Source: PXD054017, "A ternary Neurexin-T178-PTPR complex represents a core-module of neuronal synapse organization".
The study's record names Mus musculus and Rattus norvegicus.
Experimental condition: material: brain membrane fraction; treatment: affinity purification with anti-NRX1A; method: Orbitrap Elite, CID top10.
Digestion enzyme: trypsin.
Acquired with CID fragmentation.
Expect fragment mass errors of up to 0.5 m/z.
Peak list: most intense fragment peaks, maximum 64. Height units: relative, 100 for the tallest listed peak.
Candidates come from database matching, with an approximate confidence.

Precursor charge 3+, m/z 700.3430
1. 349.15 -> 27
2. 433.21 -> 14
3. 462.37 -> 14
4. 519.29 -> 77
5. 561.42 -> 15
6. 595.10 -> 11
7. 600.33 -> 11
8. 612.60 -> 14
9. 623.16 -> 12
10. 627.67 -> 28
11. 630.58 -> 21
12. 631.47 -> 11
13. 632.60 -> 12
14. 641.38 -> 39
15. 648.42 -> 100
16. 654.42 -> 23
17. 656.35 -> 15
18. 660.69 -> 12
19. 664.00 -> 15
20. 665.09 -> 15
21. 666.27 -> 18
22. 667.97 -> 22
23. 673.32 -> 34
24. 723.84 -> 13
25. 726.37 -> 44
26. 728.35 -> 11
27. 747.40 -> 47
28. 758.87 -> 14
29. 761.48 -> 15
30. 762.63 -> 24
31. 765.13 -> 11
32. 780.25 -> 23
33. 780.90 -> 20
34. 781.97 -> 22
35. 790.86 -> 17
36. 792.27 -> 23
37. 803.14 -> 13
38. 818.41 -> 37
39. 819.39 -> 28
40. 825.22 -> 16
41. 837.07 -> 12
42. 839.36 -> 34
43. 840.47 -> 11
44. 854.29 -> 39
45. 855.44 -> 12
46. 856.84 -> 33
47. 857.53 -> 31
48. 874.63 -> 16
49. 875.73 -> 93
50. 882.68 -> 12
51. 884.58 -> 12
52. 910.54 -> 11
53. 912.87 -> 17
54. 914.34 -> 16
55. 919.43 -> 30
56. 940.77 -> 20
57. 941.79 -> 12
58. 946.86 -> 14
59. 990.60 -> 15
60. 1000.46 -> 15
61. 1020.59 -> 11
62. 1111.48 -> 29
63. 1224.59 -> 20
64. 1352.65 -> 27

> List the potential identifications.
  WFVQDYTGGGLGAVEGLSSR, 99%

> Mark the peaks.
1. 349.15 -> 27 [y3]
2. 433.21 -> 14 [b3]
3. 462.37 -> 14 [y4]
4. 519.29 -> 77 [y5]
5. 561.42 -> 15 [b4]
6. 595.10 -> 11 [unknown]
7. 600.33 -> 11 [unknown]
8. 612.60 -> 14 [unknown]
9. 623.16 -> 12 [unknown]
10. 627.67 -> 28 [unknown]
11. 630.58 -> 21 [unknown]
12. 631.47 -> 11 [unknown]
13. 632.60 -> 12 [unknown]
14. 641.38 -> 39 [b12²⁺]
15. 648.42 -> 100 [y6]
16. 654.42 -> 23 [unknown]
17. 656.35 -> 15 [unknown]
18. 660.69 -> 12 [unknown]
19. 664.00 -> 15 [unknown]
20. 665.09 -> 15 [unknown]
21. 666.27 -> 18 [unknown]
22. 667.97 -> 22 [b13-H2O²⁺]
23. 673.32 -> 34 [unknown]
24. 723.84 -> 13 [unknown]
25. 726.37 -> 44 [b14²⁺]
26. 728.35 -> 11 [unknown]
27. 747.40 -> 47 [y7]
28. 758.87 -> 14 [unknown]
29. 761.48 -> 15 [unknown]
30. 762.63 -> 24 [unknown]
31. 765.13 -> 11 [unknown]
32. 780.25 -> 23 [unknown]
33. 780.90 -> 20 [unknown]
34. 781.97 -> 22 [b15-H2O²⁺]
35. 790.86 -> 17 [b15²⁺]
36. 792.27 -> 23 [unknown]
37. 803.14 -> 13 [unknown]
38. 818.41 -> 37 [y8]
39. 819.39 -> 28 [unknown]
40. 825.22 -> 16 [unknown]
41. 837.07 -> 12 [unknown]
42. 839.36 -> 34 [b6]
43. 840.47 -> 11 [b6+i]
44. 854.29 -> 39 [unknown]
45. 855.44 -> 12 [unknown]
46. 856.84 -> 33 [unknown]
47. 857.53 -> 31 [unknown]
48. 874.63 -> 16 [unknown]
49. 875.73 -> 93 [b17²⁺]
50. 882.68 -> 12 [unknown]
51. 884.58 -> 12 [unknown]
52. 910.54 -> 11 [b18-H2O²⁺]
53. 912.87 -> 17 [unknown]
54. 914.34 -> 16 [unknown]
55. 919.43 -> 30 [b18²⁺]
56. 940.77 -> 20 [unknown]
57. 941.79 -> 12 [unknown]
58. 946.86 -> 14 [unknown]
59. 990.60 -> 15 [unknown]
60. 1000.46 -> 15 [unknown]
61. 1020.59 -> 11 [unknown]
62. 1111.48 -> 29 [b10]
63. 1224.59 -> 20 [b11]
64. 1352.65 -> 27 [b13]

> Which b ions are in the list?
b3, b4, b6, b10, b11, b12, b13, b14, b15, b17 and b18.

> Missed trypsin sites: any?
Count: 0.

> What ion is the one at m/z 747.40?
Ion y7 is the peak at m/z 747.40: the last 7 residues (VEGLSSR), charge 1+.